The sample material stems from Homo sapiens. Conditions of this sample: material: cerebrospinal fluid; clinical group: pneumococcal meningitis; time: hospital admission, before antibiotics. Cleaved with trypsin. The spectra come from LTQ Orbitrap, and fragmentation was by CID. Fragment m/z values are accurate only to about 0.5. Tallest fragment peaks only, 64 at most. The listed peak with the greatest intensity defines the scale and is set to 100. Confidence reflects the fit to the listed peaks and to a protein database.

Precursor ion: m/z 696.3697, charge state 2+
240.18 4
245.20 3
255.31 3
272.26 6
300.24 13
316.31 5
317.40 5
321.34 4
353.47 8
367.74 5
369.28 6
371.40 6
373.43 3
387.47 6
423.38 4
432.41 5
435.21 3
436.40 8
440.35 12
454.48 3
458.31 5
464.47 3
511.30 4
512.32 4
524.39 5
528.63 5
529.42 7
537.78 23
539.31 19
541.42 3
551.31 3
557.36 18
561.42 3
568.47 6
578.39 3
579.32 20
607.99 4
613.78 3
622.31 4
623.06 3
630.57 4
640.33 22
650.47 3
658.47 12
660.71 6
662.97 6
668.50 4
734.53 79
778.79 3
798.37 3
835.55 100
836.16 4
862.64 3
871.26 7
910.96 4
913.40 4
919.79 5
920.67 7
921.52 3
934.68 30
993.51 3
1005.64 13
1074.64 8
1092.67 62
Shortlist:
1) LWSAVTPLTFTR 0.99
Modifications: none | Theoretical neutral mass: 1390.7609 Da | Mass error: -25.9 ppm | Matched intensity: 69% | Neutral mass: 1390.725 Da
Fragment annotation: 423.38: y3; 524.39: y4; 734.53: y6; 367.74: y6(2+); 835.55: y7; 934.68: y8; 1005.64: y9; 1092.67: y10; 300.24: b2; 458.31: b4; 557.36: b5; 658.47: b6; 1074.64: y10-H2O; 537.78: y10-H2O(2+); 369.28: b3-H2O; 440.35: b4-H2O; 539.31: b5-H2O; 272.26: a2; 529.42: a5; 640.33: b6-H2O or y11(2+)